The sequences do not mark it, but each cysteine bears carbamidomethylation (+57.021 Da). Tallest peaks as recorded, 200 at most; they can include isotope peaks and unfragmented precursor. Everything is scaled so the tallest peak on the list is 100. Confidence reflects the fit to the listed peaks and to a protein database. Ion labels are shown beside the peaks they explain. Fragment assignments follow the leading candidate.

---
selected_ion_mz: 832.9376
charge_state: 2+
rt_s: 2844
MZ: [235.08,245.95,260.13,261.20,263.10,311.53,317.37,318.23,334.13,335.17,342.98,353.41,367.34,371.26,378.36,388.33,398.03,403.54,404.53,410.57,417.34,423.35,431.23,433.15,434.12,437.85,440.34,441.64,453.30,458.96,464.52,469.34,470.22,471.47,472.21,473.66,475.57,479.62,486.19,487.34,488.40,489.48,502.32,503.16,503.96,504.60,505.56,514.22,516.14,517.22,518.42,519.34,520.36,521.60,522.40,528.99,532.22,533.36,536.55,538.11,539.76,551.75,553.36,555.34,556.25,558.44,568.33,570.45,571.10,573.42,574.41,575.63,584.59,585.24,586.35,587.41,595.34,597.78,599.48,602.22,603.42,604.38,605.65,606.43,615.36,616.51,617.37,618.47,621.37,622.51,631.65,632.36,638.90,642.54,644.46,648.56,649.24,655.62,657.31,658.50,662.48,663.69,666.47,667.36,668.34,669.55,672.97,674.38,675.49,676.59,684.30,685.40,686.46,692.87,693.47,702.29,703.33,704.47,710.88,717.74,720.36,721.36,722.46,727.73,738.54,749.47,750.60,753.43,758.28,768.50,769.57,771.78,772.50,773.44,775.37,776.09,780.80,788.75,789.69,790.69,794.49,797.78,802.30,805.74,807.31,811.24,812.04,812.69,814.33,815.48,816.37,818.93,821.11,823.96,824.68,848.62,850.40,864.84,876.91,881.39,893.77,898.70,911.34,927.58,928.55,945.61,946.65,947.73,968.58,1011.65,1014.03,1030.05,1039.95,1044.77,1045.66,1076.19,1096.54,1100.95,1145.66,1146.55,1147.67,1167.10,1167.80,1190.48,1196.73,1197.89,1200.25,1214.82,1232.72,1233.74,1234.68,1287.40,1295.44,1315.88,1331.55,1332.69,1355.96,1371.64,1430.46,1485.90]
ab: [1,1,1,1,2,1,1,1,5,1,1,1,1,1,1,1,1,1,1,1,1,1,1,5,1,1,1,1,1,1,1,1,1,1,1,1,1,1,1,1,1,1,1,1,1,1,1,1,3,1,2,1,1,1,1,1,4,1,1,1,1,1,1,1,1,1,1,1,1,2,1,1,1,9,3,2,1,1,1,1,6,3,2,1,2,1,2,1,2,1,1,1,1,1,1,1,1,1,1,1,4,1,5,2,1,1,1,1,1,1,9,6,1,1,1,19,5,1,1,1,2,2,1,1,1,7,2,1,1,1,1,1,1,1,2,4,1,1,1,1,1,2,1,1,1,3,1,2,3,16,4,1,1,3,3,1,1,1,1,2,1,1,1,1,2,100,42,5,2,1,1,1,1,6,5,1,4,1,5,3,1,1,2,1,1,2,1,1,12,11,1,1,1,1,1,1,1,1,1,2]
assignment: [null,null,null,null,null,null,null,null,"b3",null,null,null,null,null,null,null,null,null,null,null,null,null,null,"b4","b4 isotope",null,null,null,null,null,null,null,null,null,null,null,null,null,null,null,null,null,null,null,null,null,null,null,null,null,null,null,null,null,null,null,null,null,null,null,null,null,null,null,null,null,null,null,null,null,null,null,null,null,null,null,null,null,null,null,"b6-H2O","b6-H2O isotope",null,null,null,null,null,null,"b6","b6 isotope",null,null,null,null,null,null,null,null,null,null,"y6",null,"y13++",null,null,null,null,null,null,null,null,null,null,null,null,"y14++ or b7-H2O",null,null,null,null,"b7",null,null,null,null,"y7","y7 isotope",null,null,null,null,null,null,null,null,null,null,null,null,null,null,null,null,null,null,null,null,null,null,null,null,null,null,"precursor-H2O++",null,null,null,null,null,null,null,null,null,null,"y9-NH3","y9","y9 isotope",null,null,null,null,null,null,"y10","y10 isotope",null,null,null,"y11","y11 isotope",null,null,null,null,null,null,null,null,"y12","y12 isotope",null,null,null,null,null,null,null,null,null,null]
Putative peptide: DFAVSTVPVSGSSHLR(+6.02), confident
Mods: a heavy SILAC label on R16
Monoisotopic mass: 1663.8625 Da
Precursor mass error: -1.1 ppm
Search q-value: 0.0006
Source protein: Putative hydrolase DDAH2 (Ddah2, Q99LD8)
Residues: 158-173
Organism: Mus musculus

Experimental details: The biological material was derived from Mus musculus. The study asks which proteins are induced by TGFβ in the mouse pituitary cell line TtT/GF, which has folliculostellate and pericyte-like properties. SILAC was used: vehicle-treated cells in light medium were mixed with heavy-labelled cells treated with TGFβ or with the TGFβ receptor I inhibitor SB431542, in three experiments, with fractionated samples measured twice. Proteolysis was carried out with trypsin. The peptides were measured on LTQ Orbitrap. MS2 resolution: low (0.5 m/z tolerance).